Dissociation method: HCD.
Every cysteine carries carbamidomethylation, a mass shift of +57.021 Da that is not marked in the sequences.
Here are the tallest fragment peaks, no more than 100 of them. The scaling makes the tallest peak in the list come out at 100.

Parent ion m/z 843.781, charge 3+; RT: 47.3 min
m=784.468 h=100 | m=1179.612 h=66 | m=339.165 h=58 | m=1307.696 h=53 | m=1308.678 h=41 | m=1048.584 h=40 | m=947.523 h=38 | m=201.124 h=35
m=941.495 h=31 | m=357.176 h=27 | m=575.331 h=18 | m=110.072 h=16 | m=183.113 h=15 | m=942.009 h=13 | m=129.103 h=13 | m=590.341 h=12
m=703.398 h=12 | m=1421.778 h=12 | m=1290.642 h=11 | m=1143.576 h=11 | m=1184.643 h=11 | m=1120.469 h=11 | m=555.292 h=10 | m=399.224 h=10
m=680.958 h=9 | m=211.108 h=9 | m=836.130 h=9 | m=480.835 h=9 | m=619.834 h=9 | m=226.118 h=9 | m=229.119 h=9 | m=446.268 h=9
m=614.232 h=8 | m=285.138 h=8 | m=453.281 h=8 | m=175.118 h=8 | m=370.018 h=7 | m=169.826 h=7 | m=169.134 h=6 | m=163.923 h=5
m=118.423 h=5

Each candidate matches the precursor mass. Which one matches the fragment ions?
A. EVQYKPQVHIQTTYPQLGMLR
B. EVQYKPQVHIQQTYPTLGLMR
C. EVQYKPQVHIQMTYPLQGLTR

(C)

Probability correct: 99%
Fragment annotation: 110.072 imm(H), 175.118 y1+, 201.124 a2+, 211.108 b2-H2O+, 226.118 int. PQ, 229.119 b2+, 339.165 b3-H2O+, 357.176 b3+, 446.268 y4+, 453.281 int. KPQV, 555.292 b9++, 575.331 int. PQVHI, 784.468 y7+, 941.495 y16++, 947.523 y8+, 1048.584 y9+, 1179.612 y10+, 1290.642 y11-NH3+, 1307.696 y11+